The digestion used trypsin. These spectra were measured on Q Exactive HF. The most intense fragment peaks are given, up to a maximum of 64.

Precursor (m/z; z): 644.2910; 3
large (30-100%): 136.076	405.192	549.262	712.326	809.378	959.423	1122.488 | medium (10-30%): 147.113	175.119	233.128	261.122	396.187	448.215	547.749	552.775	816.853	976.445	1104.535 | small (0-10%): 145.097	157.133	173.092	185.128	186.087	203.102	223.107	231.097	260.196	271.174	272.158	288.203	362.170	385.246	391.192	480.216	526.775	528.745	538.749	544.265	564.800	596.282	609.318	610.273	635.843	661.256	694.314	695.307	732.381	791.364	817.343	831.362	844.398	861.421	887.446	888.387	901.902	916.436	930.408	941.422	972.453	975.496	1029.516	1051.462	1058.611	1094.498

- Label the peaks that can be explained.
  959.423 -> b9; 809.378 -> y7; 549.262 -> y5; 1122.488 -> b10; 712.326 -> y6; 136.076 -> Y immonium; 405.192 -> y7++; 448.215 -> y4; 233.128 -> internal-YP-CO; 175.119 -> y1; 396.187 -> y7-H2O++; 261.122 -> internal-YP; 816.853 -> y13++; 930.408 -> y16++; 791.364 -> y7-H2O; 694.314 -> y6-H2O; 1094.498 -> a10; 901.902 -> y15++; 844.398 -> b8; 186.087 -> b3; 480.216 -> b9++; 362.170 -> internal-PYT; 610.273 -> b11++; 391.192 -> y3; 941.422 -> b9-H2O

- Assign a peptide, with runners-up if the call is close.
  * AGGLMREEDYPYTGTDR [0.99]

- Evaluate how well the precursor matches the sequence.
  Calculated m/z: 644.2915; error: -0.8 ppm.

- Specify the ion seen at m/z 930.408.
  At m/z 930.408: y16++, corresponding to the last 16 residues (GGLMREEDYPYTGTDR), charge 2+.